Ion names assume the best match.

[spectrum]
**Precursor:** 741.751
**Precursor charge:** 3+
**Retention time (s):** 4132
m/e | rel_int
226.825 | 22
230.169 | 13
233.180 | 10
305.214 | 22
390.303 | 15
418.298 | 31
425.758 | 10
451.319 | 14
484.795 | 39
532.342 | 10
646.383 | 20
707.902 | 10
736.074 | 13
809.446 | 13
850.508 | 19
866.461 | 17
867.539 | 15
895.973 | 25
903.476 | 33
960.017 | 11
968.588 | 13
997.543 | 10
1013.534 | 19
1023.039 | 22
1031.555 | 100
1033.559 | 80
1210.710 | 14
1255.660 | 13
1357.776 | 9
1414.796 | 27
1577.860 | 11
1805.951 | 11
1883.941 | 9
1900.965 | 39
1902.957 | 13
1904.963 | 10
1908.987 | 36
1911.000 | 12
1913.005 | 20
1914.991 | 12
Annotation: y_5++ at 484.80, y_12++ at 903.48, b_1 at 418.30, y_9 at 1414.80, whole tag at 305.21, b_3 at 646.38, b_6 at 1013.53, y_4-NH3 at 850.51, b_5 at 866.46, y_4 at 867.54, a_1 at 390.30, y_7 at 1210.71, y_1 at 451.32, b_8 at 1255.66, precursor-NH3+++ at 736.07, y_5 at 968.59, b_4 at 809.45, y_10 at 1577.86, y_12 at 1805.95, b_2 at 532.34, y_9++ at 707.90, y_4-NH3++ at 425.76, y_8 at 1357.78
Hits: {"[TMTpro]-INNYGFIETPYRK[TMTpro]": "99%"}
Chemical formula: C91[13C]14H161N21[15N]4O27
Share of listed intensity explained: 47%
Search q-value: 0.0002
Protein match: DNA-directed RNA polymerase subunit beta (rpoB, Q6MJ09)
Neutral mass: 2222.231 Da
Stretches of unproven order: I7-E8, P10-R12

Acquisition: Material from Bdellovibrio bacteriovorus HD100 was analysed. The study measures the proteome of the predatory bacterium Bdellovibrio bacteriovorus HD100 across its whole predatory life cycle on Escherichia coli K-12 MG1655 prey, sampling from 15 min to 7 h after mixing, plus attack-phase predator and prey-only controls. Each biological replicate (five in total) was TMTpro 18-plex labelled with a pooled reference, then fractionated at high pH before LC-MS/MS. The sample: strain: HD100 and K-12 MG1655; material: cell pellet; genotype: wild type; medium: Ca/HEPES buffer. The protease used was trypsin. Measurements were performed with Orbitrap Fusion Lumos as the instrument.